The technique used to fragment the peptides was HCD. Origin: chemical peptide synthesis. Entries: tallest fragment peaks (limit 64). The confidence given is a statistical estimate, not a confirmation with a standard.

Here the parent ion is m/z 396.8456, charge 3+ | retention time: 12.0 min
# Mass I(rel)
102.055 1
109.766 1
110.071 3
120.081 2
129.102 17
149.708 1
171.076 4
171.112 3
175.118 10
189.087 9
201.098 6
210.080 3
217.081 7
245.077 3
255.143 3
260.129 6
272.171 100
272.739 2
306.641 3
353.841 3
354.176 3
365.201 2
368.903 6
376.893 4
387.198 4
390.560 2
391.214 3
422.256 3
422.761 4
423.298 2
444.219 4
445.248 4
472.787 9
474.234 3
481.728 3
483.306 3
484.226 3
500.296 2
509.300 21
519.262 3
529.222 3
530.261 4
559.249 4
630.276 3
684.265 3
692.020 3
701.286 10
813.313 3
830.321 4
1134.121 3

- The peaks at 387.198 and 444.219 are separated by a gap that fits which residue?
  The separation is 57.021, consistent with glycine (G) at residue mass 57.021.

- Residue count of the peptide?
  Its length is 10 residues.

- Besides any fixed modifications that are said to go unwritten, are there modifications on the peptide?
  None.

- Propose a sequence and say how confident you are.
  SEREQDGDPR - 0.99

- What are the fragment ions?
  175.12 → y1
272.17 → y2
387.20 → y3
444.22 → y4
559.25 → y5
217.08 → b2
630.28 → b5
255.14 → y2-NH3
306.64 → b5-H2O²⁺
189.09 → a2
102.06 → imm(E)

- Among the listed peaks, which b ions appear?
  b2 and b5.

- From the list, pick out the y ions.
  y1, y2, y3, y4 and y5.

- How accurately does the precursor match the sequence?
  The calculated value is m/z 396.8462, and the resulting error is -1.4 ppm.

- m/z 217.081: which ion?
  At m/z 217.081 the ion is b2, which denotes the first 2 residues (SE), charge 1+.